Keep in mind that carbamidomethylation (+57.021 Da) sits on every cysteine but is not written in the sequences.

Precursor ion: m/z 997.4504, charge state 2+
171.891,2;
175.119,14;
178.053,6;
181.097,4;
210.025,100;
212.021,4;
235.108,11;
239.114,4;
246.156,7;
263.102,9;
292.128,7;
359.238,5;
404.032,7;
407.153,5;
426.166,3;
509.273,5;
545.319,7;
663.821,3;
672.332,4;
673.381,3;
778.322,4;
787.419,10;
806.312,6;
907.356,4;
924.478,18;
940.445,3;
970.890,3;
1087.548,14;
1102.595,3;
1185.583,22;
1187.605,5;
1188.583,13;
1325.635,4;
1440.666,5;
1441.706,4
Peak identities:
- 175.119: y1 +R
- 246.156: y2 +A
- 359.238: y3 +I
- 545.319: y4 +W
- 673.381: y5 +Q
- 787.419: y6 +N
- 924.478: y7 +H
- 1087.548: y8 +Y
- 1188.583: y9 +T
- 1325.635: y10 +H
- 1440.666: y11 +D
- 263.102: b2 +DF
- 426.166: b3 +Y
- 806.312: b6 +QDH
- 907.356: b7 +T
- 235.108: a2
- 239.114: int(HT)
- 292.128: int(YQ)
- 407.153: int(YQD)
First choice: DFYQDHTYHNQWIAR
Conf.: very high, 99%
Could also be: none
Mods: none
Monoisotopic mass: 1992.8867 Da
Precursor mass error: -0.2 ppm
Matched intensity: 46%
Bond coverage: 13 of 14
Protein match: KOW domain-containing protein (LtaPh_2517100, A0A640KIY1)
Position in protein: 69-83
Order taken from the database: D1-F2

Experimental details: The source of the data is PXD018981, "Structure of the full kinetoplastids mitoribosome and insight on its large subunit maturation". Species in the dataset: Leishmania tarentolae and Trypanosoma cruzi cruzi. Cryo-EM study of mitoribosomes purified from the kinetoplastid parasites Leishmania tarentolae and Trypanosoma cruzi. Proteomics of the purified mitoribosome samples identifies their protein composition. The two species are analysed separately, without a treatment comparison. The proteins had been digested by trypsin. Tandem mass spectra were obtained on Q Exactive by means of HCD fragmentation.